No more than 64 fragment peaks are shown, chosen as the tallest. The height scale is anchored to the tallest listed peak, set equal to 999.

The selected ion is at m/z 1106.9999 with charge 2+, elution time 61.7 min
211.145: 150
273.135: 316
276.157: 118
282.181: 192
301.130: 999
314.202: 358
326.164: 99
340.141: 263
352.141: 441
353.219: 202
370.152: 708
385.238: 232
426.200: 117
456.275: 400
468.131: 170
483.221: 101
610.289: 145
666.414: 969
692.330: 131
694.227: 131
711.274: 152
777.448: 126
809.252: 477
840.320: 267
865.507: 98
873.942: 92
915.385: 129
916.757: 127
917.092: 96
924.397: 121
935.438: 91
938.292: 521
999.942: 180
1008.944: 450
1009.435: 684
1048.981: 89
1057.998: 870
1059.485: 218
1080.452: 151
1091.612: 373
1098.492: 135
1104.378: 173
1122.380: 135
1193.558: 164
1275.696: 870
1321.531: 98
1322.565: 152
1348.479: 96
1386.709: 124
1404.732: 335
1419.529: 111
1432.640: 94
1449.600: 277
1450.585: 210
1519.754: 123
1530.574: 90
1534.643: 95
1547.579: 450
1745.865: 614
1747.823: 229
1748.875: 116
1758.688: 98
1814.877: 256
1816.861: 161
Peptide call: HYS(ph)PEDEPSPEAQPIAAYK(+4), highly likely, 90%
Mods: phosphorylation on S3 and a SILAC label on K19
Mass error: +8.5 ppm
Cleavages seen: 12 of 18
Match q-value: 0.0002
Source protein: Uncharacterized protein FLJ45252 (Q6ZSR9)
Location: 292-310
Taxon: Homo sapiens
Precursor neutral mass: 2211.985 Da
Assigned peaks:
211.145	int. PI
273.135	a2
282.181	int. PIA
301.130	b2
314.202	y2
353.219	int. PIAA
370.152	b3-H3PO4
385.238	y3
426.200	int. PEAQ
456.275	y4
468.131	b3
610.289	int. PSPEAQ
666.414	y6
694.227	b5
711.274	b6-H3PO4
777.448	y7-NH3
809.252	b6
840.320	b7-H3PO4
865.507	y8
938.292	b7
1057.998	prec-H3PO4^2+
1091.612	y10
1098.492	prec-NH3^2+
1104.378	b9-H2O
1122.380	b9
1275.696	y12
1321.531	b12-H3PO4
1348.479	b11
1386.709	y13-H2O
1404.732	y13
1419.529	b12
1449.600	b13-H3PO4
1519.754	y14
1547.579	b13
1745.865	y16
1814.877	y17-H3PO4

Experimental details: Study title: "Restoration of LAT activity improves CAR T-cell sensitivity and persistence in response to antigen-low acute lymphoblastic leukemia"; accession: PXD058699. The sample was taken from Homo sapiens. Recorded for this sample: strain: Jurkat (CD22BBz CAR clone) co-incubated with NALM6; material: cells; time: 15 min co-incubation; extract: phosphopeptides (TiO2 and Fe-NTA enrichment); fraction: high pH fraction 11. Enzyme: trypsin. Peptides were fragmented with HCD and the spectra were recorded on Q Exactive HF-X.